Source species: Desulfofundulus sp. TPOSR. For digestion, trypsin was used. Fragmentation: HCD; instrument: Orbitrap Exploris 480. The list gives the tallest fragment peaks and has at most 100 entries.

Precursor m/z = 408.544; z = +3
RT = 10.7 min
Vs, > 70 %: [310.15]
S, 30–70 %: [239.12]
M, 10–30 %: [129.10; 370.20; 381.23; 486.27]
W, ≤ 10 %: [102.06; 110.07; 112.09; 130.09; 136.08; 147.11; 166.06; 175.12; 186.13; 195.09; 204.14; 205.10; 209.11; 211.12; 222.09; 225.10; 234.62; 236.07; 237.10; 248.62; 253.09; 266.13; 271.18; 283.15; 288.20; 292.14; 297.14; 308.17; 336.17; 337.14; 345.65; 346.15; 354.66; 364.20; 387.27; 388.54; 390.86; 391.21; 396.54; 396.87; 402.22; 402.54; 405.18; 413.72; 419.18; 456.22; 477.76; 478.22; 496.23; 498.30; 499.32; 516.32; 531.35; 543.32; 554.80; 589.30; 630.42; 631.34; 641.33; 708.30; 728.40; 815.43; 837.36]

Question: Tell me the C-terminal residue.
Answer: That is arginine (R).

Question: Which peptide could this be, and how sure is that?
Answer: DHRSPDEVLR (prob. 0.99)

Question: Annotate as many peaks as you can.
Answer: 102.06 imm E, 110.07 imm H, 112.09 imm R-NH3, 175.12 y1+, 205.10 b3++, 225.10 a2+, 248.62 b4++, 253.09 b2+, 271.18 y2-NH3+, 288.20 y2+, 297.14 b5++, 345.65 b6-H2O++, 354.66 b6++, 370.20 y9+++, 387.27 y3+, 402.54 precursor-H2O+++, 419.18 b7++, 456.22 internal RSPD, 478.22 b4-H2O+, 486.27 y8++, 496.23 b4+, 498.30 y4-H2O+, 516.32 y4+, 554.80 y9++, 631.34 y5+, 708.30 b6+, 728.40 y6+, 815.43 y7+, 837.36 b7+